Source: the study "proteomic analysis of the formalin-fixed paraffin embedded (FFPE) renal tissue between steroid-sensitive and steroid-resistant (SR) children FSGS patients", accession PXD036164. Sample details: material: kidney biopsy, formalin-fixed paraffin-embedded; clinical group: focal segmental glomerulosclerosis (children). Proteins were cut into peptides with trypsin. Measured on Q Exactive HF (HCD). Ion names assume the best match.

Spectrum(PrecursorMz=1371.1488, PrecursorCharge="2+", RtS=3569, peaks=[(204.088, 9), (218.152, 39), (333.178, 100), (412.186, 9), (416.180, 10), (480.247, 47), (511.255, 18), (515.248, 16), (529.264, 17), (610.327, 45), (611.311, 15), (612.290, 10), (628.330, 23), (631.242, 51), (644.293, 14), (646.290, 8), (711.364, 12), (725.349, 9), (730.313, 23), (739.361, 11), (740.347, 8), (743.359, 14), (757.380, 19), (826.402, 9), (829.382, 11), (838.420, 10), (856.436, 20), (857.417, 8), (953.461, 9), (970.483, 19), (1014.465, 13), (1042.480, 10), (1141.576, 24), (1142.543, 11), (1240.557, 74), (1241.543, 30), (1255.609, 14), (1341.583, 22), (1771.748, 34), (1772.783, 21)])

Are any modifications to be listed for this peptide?
Yes. What should be reported: trioxidation on C21.

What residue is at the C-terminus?
K, that is, lysine.

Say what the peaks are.
y2 218.152, y3 333.178, y4 480.247, y5 631.242, y6 730.313, y7 829.382, y9 1014.465, y11 1240.557, y12 1341.583, b5 529.264, b6 628.330, b7 757.380, b8 856.436, b9 970.483, b5-H2O 511.255, b6-H2O 610.327, b6-NH3 611.311, b7-H2O 739.361, b7-NH3 740.347, b8-H2O 838.420, b9-NH3 953.461, PEGQ internal 412.186, DATQ internal 416.180

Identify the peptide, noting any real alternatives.
IDATQVEVNPFGETPEGQVVC(+47.98)FDAK
Confidence: 90%
Lower-ranked matches: none in contention